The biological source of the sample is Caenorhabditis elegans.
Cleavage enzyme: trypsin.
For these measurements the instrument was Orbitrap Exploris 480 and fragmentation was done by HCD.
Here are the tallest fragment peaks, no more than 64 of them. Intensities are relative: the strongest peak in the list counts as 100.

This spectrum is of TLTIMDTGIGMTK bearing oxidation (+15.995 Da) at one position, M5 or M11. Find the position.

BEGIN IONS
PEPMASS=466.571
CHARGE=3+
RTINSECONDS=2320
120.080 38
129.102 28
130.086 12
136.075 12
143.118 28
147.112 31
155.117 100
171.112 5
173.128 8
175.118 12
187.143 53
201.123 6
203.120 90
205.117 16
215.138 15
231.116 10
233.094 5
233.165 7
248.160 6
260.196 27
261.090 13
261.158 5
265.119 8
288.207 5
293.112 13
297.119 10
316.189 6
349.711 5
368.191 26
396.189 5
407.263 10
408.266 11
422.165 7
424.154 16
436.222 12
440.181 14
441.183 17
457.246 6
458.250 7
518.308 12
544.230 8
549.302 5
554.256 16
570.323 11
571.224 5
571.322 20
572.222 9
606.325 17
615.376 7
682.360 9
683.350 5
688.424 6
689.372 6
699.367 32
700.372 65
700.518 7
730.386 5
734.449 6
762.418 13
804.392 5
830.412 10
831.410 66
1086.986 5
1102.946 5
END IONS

With the modification at M5, the peptide reads TLTIM(+15.99)DTGIGMTK. y4 at 436.222, y5 at 549.302 and y6 at 606.325 will fit M5 but will not fit M11.

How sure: secure
Explained peaks: 129.102 [y1-H2O] | 130.086 [y1-NH3] | 147.112 [y1] | 187.143 [a2] | 215.138 [b2] | 248.160 [y2] | 316.189 [b3] | 436.222 [y4] | 549.302 [y5] | 606.325 [y6] | 689.372 [y7-H2O] | 804.392 [y8-H2O]